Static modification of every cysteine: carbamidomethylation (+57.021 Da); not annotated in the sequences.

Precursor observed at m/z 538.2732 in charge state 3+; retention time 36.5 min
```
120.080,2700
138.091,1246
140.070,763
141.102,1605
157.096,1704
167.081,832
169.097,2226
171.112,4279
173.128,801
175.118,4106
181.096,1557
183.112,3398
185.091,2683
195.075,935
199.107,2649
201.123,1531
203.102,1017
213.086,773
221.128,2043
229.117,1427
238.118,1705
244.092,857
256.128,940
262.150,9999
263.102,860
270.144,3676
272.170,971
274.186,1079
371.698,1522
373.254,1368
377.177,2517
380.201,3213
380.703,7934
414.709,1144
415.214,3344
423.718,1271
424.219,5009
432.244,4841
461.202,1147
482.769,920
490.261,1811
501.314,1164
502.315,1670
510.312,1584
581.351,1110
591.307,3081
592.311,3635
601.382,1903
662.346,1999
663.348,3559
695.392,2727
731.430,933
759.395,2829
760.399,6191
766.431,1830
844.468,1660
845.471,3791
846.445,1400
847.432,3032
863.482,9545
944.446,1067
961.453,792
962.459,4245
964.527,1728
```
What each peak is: 120.080 -> Imm-F; 171.112 -> a2; 175.118 -> y1; 181.096 -> b2-18; 199.107 -> b2; 270.144 -> int TPA; 274.186 -> y2; 373.254 -> y3; 432.244 -> y8^2+; 461.202 -> b4; 482.769 -> y9^2+; 510.312 -> y4; 581.351 -> y5; 695.392 -> y6; 766.431 -> y7; 863.482 -> y8; 964.527 -> y9
Sequence: PTFDSTTPANAHVVR
Confidence: very high
Mods: none; Chemical formula: C70H109N21O23; Theoretical neutral mass: 1611.8005 Da; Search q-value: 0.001; Protein match: Uncharacterized protein (NVIE_016740, A0A060HS03); Protein's organism: Nitrososphaera viennensis; Neutral mass: 1611.798 Da; Peptide ends: one end was not made by the enzyme; Residues the ladder does not order: P1-T2, F3-D4, S5-T6

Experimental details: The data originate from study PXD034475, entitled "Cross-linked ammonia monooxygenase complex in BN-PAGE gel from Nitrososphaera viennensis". The sample originates from Nitrososphaera viennensis EN76. Membranes from ultracentrifugation, DDM extraction, BN-PAGE; AMO band cut and cross-linked in-gel with DSSO, trypsin digestion; nano-LC (UltiMate 3000 RSLC) on Q Exactive HF-X, with or without FAIMS at CV -40/-55/-70 V. Experimental condition: strain: EN76; material: membrane protein complex (ammonia monooxygenase band); treatment: DSSO cross-linking; medium: freshwater medium with ammonium chloride and pyruvate, continuous culture; extract: DDM membrane extract, BN-PAGE band 7. The proteins were cleaved with trypsin. Acquired with HCD fragmentation.